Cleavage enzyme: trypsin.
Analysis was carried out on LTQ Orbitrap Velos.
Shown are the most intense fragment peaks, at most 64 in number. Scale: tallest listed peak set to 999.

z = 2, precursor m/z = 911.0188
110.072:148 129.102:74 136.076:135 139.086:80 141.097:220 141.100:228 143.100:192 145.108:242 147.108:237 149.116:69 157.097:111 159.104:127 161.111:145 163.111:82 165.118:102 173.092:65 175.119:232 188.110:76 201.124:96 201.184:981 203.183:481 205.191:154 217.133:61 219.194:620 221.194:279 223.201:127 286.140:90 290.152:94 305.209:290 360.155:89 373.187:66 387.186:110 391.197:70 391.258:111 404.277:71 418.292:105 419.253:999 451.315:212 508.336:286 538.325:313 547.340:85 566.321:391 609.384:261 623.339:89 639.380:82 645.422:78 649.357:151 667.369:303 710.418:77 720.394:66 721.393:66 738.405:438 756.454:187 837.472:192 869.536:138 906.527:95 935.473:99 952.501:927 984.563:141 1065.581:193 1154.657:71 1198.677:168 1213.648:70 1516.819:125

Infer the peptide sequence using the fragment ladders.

Precursor record: m/z 911.0188 | charge 2+ | neutral mass 1820.023 Da.

y ladder as read from the C-terminus, with water plus a proton (19.018) as the base:
y1 451.315: +432.297 = K(+304.21)
y2 508.336: +57.021 = G
y3 609.384: +101.048 = T
y4 756.454: +147.070 = F
y5 869.536: +113.082 = L/I
y6 984.563: +115.027 = D
y8 1154.657: +170.094 = a mass that would fit A + V, or G + L/I
Remaining mass between the last y ion and MH+: 666.37 = a stretch of undetermined residues

b series, N-terminal residue first, counted from a proton (1.007):
b1 419.253: +418.246 = N with the terminal +304.21
b2 566.321: +147.068 = F
b3 667.369: +101.048 = T
b4 738.405: +71.036 = A
b5 837.472: +99.067 = V
b6 952.501: +115.029 = D
b7 1065.581: +113.080 = L/I

We match the spectrum to [iTRAQ8plex]-NFTAVDIFTGK[iTRAQ8plex], calculated mass 1820.029 Da. Caveat: nothing in these steps tells L from I.

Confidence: confident
Ion assignments: 451.315 is y1; 508.336 is y2; 609.384 is y3; 756.454 is y4; 869.536 is y5; 984.563 is y6; 1154.657 is y8; 419.253 is b1; 566.321 is b2; 667.369 is b3; 738.405 is b4; 837.472 is b5; 952.501 is b6; 1065.581 is b7; 649.357 is b3-H2O; 720.394 is b4-H2O; 935.473 is b6-NH3; 391.258 is a1; 538.325 is a2; 639.380 is a3; 173.092 is int. TA; 286.140 is int. AVD; 387.186 is int. TAVD; 305.209 is tag ion